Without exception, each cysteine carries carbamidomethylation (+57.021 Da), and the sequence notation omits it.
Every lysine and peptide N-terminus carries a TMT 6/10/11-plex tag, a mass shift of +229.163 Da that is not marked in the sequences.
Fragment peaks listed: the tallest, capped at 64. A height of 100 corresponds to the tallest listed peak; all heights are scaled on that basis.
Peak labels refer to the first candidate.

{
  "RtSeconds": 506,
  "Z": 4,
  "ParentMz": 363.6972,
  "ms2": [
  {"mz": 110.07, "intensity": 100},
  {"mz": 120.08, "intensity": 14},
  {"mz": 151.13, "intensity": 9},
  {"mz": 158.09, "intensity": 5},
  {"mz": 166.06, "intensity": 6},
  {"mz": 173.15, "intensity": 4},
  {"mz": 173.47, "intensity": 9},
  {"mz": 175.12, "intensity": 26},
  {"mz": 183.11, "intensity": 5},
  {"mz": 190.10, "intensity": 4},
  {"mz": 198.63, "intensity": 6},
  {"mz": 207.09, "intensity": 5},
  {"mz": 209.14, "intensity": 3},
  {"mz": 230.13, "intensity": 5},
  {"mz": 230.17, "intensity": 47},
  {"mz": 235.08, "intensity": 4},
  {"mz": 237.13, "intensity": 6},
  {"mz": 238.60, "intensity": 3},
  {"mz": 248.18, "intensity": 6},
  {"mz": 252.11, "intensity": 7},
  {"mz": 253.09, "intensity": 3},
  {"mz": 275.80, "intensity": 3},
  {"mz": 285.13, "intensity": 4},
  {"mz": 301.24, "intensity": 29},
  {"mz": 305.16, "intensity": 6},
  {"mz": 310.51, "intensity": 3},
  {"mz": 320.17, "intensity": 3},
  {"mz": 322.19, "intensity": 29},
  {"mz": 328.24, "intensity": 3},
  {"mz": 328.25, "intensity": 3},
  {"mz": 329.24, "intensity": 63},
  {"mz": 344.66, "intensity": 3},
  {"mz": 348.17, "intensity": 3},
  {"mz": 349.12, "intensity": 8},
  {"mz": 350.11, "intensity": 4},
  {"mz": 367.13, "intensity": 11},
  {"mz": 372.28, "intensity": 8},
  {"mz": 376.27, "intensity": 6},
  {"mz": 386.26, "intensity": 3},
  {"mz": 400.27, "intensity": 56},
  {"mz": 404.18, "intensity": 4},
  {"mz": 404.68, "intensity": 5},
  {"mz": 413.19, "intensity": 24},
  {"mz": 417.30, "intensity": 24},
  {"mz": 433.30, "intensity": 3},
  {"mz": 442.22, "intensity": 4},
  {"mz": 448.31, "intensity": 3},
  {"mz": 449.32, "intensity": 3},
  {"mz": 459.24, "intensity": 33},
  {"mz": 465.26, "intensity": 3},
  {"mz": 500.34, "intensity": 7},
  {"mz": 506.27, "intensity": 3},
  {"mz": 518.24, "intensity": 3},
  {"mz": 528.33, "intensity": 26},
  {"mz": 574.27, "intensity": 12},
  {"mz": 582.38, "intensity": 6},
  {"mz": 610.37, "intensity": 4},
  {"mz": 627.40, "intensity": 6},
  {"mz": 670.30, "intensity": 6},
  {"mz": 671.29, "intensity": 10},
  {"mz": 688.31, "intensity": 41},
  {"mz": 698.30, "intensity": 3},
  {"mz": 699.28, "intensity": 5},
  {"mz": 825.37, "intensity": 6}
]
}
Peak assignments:
175.12,y1 +R
322.19,y2 +F
459.24,y3 +H
230.13,y3++
574.27,y4 +D
688.31,y5 +N
344.66,y5++
825.37,y6 +H
413.19,y6++
275.80,y6+++
329.24,b1 +V
400.27,b2 +A
528.33,b3 +Q
627.40,b4 +V
158.09,y1-NH3
305.16,y2-NH3
442.22,y3-NH3
670.30,y5-H2O
671.29,y5-NH3
404.18,y6-H2O++
404.68,y6-NH3++
518.24,y8-NH3++
610.37,b4-NH3
301.24,a1
372.28,a2
500.34,a3
209.14,int. VH-CO
237.13,int. VH
252.11,int. HN
253.09,int. DH
285.13,int. HF
367.13,int. HND
110.07,imm(H)
120.08,imm(F)
230.17,cleaved tag
Sequence: VAQVHNDHFR
Posterior probability: 0.99
Modifications: only the fixed ones
Molecular formula: C61[13C]4H99N20[15N]O17
Calculated mass: 1450.7632 Da
Mass error: -2.4 ppm
Share of listed intensity explained: 80%
Source protein: Peptidase A1 domain-containing protein (CTHT_0066970, G0SGN4)
Location: 42-51
Neutral mass: 1450.760 Da

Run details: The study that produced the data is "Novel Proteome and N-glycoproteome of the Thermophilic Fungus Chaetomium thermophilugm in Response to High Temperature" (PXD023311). The material is from Thermochaetoides thermophila. The sample: strain: CGMCC 3.17990; material: mycelium; medium: CCM medium; time: 3 days growth; temperature: 30, 50 and 55 °C mixed in one TMT set; fraction: 4. Digest: trypsin. Mass spectrometer Q Exactive Plus, fragmentation HCD.